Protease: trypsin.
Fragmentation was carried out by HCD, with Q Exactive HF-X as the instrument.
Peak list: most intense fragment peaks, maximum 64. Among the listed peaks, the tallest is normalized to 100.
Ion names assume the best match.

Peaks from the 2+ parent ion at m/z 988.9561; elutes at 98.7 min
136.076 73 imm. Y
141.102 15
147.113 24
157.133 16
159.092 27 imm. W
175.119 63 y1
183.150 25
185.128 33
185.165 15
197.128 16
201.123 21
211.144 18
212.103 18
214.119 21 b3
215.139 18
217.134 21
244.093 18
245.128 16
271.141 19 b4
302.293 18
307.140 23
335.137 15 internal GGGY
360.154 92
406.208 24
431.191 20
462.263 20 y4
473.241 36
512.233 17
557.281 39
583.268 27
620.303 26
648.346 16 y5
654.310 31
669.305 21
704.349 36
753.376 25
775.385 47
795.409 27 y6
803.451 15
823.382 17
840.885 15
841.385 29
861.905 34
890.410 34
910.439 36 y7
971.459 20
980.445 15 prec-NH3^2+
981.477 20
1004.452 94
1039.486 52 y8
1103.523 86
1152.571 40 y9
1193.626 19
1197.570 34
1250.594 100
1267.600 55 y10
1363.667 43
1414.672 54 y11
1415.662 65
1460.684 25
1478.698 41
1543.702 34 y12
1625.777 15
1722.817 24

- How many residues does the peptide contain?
  17 amino acid residues.

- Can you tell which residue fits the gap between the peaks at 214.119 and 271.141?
  Difference 57.022, in line with glycine (G) (residue mass 57.021).

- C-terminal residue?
  R (arginine).

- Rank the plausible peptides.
  VGGGYEFDLEDFWTSVR (secure)

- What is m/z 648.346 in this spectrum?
  m/z 648.346, ion y5, the last 5 residues (WTSVR), charge 1+.

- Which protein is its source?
  HAD-superfamily hydrolase (Esi_0410_0009, D7G0K7), residues 60 to 76.